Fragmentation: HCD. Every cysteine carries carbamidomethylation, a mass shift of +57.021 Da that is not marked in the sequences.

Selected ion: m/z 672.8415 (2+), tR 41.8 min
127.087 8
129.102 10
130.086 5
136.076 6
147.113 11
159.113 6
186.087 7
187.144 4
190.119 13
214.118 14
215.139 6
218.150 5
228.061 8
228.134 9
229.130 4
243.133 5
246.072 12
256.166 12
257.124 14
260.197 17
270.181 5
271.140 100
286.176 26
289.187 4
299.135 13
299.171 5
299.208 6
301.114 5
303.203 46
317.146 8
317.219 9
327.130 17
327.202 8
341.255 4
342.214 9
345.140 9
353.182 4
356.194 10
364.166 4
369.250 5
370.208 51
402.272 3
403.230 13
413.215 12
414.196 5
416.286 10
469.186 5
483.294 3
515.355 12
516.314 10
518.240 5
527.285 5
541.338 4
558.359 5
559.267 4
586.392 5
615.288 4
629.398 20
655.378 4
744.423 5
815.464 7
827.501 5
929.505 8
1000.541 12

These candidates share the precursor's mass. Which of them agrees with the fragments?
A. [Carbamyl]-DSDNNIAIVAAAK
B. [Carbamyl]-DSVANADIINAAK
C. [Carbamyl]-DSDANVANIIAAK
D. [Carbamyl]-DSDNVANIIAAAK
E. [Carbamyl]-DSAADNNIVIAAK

Select B ([Carbamyl]-DSVANADIINAAK).

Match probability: 99%
Annotation: 129.102 y1-H2O, 130.086 y1-NH3, 147.113 y1, 218.150 y2, 228.061 b2-H2O, 246.072 b2, 257.124 ANA internal, 289.187 y3, 299.171 INA internal, 301.114 NAD internal, 317.146 a3, 327.130 b3-H2O, 345.140 b3, 356.194 VANA internal, 370.208 INAA internal, 403.230 y4, 414.196 NADI internal, 516.314 y5, 629.398 y6, 744.423 y7, 815.464 y8, 929.505 y9, 1000.541 y10